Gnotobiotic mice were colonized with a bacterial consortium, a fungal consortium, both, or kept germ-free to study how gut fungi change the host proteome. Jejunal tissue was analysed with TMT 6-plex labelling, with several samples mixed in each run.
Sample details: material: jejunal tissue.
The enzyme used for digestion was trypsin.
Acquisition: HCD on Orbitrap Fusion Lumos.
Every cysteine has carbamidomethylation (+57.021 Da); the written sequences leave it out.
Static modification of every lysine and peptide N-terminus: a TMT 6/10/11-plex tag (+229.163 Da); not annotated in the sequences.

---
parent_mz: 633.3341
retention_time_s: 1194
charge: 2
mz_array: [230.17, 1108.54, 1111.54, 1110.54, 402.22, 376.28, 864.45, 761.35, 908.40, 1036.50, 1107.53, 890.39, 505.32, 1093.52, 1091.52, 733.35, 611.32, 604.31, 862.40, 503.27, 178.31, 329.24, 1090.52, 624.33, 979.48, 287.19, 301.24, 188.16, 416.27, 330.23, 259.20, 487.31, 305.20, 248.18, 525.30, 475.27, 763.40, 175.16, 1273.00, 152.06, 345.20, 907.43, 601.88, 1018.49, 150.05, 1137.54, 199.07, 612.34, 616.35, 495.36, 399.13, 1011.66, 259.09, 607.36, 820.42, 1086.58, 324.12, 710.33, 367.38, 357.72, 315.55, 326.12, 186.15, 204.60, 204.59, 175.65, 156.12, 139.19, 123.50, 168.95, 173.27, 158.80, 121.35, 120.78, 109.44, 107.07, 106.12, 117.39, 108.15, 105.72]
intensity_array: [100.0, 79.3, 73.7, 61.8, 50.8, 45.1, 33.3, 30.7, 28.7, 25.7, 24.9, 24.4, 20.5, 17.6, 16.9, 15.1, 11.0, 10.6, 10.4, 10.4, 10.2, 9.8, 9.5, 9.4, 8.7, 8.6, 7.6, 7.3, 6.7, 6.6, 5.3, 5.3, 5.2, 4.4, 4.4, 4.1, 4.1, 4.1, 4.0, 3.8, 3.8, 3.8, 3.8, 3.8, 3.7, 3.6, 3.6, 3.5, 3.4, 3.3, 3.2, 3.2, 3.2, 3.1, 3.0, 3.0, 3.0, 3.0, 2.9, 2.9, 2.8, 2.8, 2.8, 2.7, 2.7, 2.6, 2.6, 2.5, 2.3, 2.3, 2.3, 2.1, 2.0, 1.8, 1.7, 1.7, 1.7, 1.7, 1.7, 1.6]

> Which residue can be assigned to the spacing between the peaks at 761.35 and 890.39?
The difference is 129.04, which corresponds to glutamate (E), residue mass 129.04.

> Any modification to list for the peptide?
No modification to report.

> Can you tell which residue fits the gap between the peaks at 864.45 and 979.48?
Subtraction gives 115.03, which matches the residue mass of aspartate (D) (115.03).

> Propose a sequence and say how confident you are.
1. GDTEEEK (prob. 95%)

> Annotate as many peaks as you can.
376.28 [y1 +K]; 505.32 [y2 +E]; 763.40 [y4 +EE]; 864.45 [y5 +T]; 979.48 [y6 +D]; 287.19 [b1 +G]; 402.22 [b2 +D]; 503.27 [b3 +T]; 761.35 [b5 +EE]; 890.39 [b6 +E]; 487.31 [y2-H2O]; 616.35 [y3-H2O]; 259.20 [a1]; 475.27 [a3]; 733.35 [a5]; 862.40 [a6]; 624.33 [prec-H2O^2+]; 230.17 [intact tag]

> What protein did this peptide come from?
Glutathione S-transferase Mu 5 (Gstm5, P48774), residues 91 to 97.